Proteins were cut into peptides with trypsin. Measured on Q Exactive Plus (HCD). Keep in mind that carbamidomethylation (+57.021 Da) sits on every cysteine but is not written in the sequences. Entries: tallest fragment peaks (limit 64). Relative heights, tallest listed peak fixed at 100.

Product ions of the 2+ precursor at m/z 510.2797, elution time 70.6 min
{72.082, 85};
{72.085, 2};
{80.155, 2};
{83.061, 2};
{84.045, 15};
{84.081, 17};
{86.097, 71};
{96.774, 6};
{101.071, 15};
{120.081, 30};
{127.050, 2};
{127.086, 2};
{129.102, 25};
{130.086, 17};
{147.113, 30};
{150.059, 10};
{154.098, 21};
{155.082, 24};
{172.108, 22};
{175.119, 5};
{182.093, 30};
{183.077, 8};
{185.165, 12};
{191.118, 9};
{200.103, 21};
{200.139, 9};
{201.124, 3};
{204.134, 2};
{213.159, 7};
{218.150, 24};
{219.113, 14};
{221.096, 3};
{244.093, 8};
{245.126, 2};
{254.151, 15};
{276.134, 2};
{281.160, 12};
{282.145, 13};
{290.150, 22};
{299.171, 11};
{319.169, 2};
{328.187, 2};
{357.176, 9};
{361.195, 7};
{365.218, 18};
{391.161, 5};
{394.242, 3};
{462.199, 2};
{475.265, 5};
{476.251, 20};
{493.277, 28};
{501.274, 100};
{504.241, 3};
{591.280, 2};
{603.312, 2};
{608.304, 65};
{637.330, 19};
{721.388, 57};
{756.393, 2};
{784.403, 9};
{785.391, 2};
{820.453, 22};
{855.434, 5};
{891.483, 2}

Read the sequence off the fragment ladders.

The neutral mass is 1018.545 Da for the 2+ precursor at m/z 510.2797.

Beginning at water plus a proton (19.018), read the y ions from the C-terminus:
y1 147.113: +128.095 = K
y2 218.150: +71.037 = A
y3 365.218: +147.068 = F
y4 493.277: +128.059 = Q
y5 608.304: +115.027 = D
y6 721.388: +113.084 = L/I
y7 820.453: +99.065 = V
Delta (MH+ - last y): 199.10 = a gap, perhaps A + Q

b ions, from the N-terminus, starting at a proton (1.007):
b2 200.103: +199.096 = a gap, perhaps A + Q
b3 299.171: +99.068 = V

These steps get as far as [199.096 Da]VLDQFAK, leaving the gaps open. L is written for L/I.

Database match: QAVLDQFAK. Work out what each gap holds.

199.096 Da is QA, whose residues add up to 199.096.
Peptide mass: 1018.545 Da (calculated).

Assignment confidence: 0.99
Peak annotations: y1 at 147.113 | y2 at 218.150 | y3 at 365.218 | y4 at 493.277 | y5 at 608.304 | y6 at 721.388 | y6^2 at 361.195 | y7 at 820.453 | b2 at 200.103 | b3 at 299.171 | y1-H2O at 129.102 | y1-NH3 at 130.086 | y2-H2O at 200.139 | y2-NH3 at 201.124 | y4-H2O at 475.265 | y4-NH3 at 476.251 | y5-NH3 at 591.280 | b2-H2O at 182.093 | b2-NH3 at 183.077 | b3-H2O at 281.160 | b3-NH3 at 282.145 | b4-H2O at 394.242 | b6-H2O at 637.330 | b7-H2O at 784.403 | b8-H2O at 855.434 | a1 at 101.071 | a2 at 172.108 | precursor-H2O^2 at 501.274 | internal VL-CO at 185.165 | internal FA-CO at 191.118 | internal VL at 213.159 | internal FA at 219.113 | internal DQ at 244.093 | internal QF at 276.134 | internal VLD at 328.187 | internal LDQ at 357.176 | internal DQF at 391.161 | internal DQFA at 462.199 | imm V at 72.082 | imm Q-NH3 at 84.045 | imm K-NH3 at 84.081 | imm L/I at 86.097 | imm F at 120.081